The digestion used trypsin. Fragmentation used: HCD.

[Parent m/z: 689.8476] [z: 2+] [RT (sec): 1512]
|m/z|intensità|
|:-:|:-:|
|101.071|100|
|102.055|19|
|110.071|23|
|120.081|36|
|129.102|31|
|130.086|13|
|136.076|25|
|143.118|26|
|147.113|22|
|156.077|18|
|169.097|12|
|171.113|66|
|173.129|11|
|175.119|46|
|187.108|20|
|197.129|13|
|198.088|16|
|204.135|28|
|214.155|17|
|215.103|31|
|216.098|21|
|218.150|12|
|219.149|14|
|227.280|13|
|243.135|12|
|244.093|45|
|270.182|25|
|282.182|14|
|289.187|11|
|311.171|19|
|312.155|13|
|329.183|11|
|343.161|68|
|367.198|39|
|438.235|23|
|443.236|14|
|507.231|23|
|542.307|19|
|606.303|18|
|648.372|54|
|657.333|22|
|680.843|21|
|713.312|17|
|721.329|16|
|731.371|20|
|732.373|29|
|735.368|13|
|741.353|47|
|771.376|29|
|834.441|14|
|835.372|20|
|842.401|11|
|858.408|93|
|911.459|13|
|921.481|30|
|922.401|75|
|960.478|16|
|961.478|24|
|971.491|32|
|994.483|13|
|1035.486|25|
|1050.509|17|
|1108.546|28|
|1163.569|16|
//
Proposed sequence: QSLESGEPLAYGK (confident, 99%)
Modifications: none
Molecular formula: C60H95N15O22
Calculated monoisotopic mass: 1377.6776 Da
Explained intensity: 33%
Bond coverage: 8 of 12
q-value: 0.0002
Peak labels:
147.113: y1 +K
204.135: y2 +G
367.198: y3 +Y
438.235: y4 +A
648.372: y6 +PL
834.441: y8 +GE
1050.509: y10 +ES
216.098: b2 +QS
329.183: b3 +L
129.102: y1-H2O
130.086: y1-NH3
187.108: y2-NH3
198.088: b2-H2O
311.171: b3-H2O
312.155: b3-NH3
713.312: b7-H2O
994.483: b10-H2O
101.071: a1
680.843: precursor-H2O 2+
282.182: int. PLA
102.055: immonium E
136.076: immonium Y